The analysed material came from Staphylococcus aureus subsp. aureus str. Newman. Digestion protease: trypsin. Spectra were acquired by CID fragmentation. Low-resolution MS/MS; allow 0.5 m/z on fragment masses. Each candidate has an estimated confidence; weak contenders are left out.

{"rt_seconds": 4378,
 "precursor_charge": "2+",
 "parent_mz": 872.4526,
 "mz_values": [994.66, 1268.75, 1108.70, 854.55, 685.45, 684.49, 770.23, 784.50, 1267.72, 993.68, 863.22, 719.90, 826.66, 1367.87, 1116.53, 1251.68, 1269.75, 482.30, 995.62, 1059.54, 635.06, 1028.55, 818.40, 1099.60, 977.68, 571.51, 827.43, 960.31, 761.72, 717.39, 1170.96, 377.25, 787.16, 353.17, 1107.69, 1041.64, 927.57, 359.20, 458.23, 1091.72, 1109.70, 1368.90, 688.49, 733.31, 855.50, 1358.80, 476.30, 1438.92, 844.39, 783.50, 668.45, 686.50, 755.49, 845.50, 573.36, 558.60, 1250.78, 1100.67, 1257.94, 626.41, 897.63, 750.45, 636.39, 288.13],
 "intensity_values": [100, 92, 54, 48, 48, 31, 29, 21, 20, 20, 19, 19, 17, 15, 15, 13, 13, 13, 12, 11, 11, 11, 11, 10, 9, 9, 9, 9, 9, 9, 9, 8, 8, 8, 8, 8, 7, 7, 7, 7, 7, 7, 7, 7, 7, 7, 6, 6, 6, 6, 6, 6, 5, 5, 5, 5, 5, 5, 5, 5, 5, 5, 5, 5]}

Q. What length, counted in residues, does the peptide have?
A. A total of 15 residues.

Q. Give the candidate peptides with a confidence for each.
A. GFTAVC[Carbamidomethyl]NPLVNSYK[Label:13C(6)15N(2)]R[Label:13C(6)15N(4)], 99%

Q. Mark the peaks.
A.
ion	m/z
b3-H2O	288.13
b4-H2O	359.20
b4	377.25
b5-H2O	458.23
b5	476.30
y4	571.51
y10++	635.06
b6	636.39
y5-NH3	668.45
y11++	684.49
y5	685.45
y5 iso1	686.50
y12++	719.90
b7-NH3	733.31
b7	750.45
y13-H2O++	761.72
y6	784.50
y7	897.63
y8-NH3	977.68
y8	994.66
y8 iso1	995.62
b10-H2O	1041.64
b10	1059.54
y9-NH3	1091.72
y9	1108.70
y9 iso1	1109.70
y10-H2O	1250.78
y10-NH3	1251.68
y10	1268.75
y10 iso1	1269.75
y11	1367.87
y11 iso1	1368.90
y12	1438.92

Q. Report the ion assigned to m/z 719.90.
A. Assignment for m/z 719.90: y12++, i.e. the last 12 residues (AVCNPLVNSYKR), charge 2+.